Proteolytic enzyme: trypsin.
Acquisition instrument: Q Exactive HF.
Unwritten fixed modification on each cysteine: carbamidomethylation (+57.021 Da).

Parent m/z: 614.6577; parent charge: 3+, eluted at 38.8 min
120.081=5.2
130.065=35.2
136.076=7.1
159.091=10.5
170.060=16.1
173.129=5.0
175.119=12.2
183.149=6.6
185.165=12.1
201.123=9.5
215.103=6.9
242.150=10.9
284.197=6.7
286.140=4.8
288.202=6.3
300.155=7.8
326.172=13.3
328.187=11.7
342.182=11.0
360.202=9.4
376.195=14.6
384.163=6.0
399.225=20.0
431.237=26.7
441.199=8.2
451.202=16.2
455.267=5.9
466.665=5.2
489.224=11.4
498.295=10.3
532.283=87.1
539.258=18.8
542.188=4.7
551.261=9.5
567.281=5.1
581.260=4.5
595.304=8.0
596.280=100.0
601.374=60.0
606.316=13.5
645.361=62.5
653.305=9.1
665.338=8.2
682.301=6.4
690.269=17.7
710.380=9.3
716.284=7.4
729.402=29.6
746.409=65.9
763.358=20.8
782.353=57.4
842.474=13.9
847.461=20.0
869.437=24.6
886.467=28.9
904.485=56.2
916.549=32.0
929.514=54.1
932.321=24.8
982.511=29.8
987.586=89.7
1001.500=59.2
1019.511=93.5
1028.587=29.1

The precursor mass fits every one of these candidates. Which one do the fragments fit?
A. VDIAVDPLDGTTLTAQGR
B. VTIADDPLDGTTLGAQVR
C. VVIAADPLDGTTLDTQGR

The answer is A. Compare the matched b and y ions: 14 for A, 2 for B and 2 for C.

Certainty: very high
Fragment annotation: 175.119 [y1 +R], 360.202 [y3 +QG], 431.237 [y4 +A], 532.283 [y5 +T], 645.361 [y6 +L], 746.409 [y7 +T], 847.461 [y8 +T], 904.485 [y9 +G], 1019.511 [y10 +D], 215.103 [b2 +VD], 328.187 [b3 +I], 399.225 [b4 +A], 498.295 [b5 +V], 710.380 [b7 +DP], 886.467 [y9-H2O], 1001.500 [y10-H2O], 606.316 [y12-H2O++], 595.304 [b6-H2O], 284.197 [int. IAV], 286.140 [int. AVD], 300.155 [int. DIA], 326.172 [int. DPL], 441.199 [int. DPLD]